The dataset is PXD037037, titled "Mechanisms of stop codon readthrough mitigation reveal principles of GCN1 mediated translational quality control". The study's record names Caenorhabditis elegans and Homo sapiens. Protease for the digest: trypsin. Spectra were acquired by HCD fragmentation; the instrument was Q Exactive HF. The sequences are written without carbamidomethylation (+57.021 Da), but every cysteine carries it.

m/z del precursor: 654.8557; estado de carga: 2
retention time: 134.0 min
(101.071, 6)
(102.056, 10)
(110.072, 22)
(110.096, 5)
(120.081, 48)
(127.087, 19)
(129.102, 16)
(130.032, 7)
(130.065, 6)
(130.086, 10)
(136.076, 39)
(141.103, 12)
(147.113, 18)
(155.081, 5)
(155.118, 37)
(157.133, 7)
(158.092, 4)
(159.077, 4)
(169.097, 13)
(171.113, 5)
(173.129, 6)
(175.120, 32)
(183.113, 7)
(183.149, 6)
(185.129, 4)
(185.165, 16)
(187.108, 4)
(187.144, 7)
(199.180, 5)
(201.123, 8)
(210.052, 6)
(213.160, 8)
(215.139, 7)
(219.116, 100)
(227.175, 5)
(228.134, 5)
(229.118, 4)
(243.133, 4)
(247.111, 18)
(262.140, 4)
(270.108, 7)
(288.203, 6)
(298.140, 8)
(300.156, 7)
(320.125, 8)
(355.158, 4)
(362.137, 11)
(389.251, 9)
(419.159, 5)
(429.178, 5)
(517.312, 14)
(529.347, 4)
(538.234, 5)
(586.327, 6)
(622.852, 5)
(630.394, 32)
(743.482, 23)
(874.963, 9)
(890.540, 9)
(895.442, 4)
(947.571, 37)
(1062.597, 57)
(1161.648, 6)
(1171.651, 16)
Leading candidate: M[+15.9949]VDGFILQTLR
Certainty: 99%
Mods: oxidation on M1
Theoretical neutral mass: 1307.6908 Da
Precursor error: +4.6 ppm
Backbone bonds with an ion: 10 of 10
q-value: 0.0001
Taxon: Caenorhabditis elegans
Fragment matches:
(101.071, 6) = Q immonium
(102.056, 10) = unassigned
(110.072, 22) = unassigned
(110.096, 5) = unassigned
(120.081, 48) = F immonium
(127.087, 19) = unassigned
(129.102, 16) = unassigned
(130.032, 7) = unassigned
(130.065, 6) = unassigned
(130.086, 10) = unassigned
(136.076, 39) = unassigned
(141.103, 12) = unassigned
(147.113, 18) = unassigned
(155.081, 5) = unassigned
(155.118, 37) = unassigned
(157.133, 7) = unassigned
(158.092, 4) = y1-NH3
(159.077, 4) = unassigned
(169.097, 13) = unassigned
(171.113, 5) = unassigned
(173.129, 6) = unassigned
(175.120, 32) = y1
(183.113, 7) = b2-CH4SO
(183.149, 6) = unassigned
(185.129, 4) = unassigned
(185.165, 16) = unassigned
(187.108, 4) = unassigned
(187.144, 7) = internal TL-CO
(199.180, 5) = internal IL-CO
(201.123, 8) = unassigned
(210.052, 6) = unassigned
(213.160, 8) = unassigned
(215.139, 7) = internal TL
(219.116, 100) = a2
(227.175, 5) = internal IL
(228.134, 5) = unassigned
(229.118, 4) = unassigned
(243.133, 4) = unassigned
(247.111, 18) = b2
(262.140, 4) = unassigned
(270.108, 7) = unassigned
(288.203, 6) = y2
(298.140, 8) = b3-CH4SO
(300.156, 7) = unassigned
(320.125, 8) = internal DGF
(355.158, 4) = b4-CH4SO
(362.137, 11) = b3
(389.251, 9) = y3
(419.159, 5) = b4
(429.178, 5) = unassigned
(517.312, 14) = y4
(529.347, 4) = unassigned
(538.234, 5) = unassigned
(586.327, 6) = unassigned
(622.852, 5) = precursor-CH4SO++
(630.394, 32) = y5
(743.482, 23) = y6
(874.963, 9) = unassigned
(890.540, 9) = y7
(895.442, 4) = unassigned
(947.571, 37) = y8
(1062.597, 57) = y9
(1161.648, 6) = y10
(1171.651, 16) = unassigned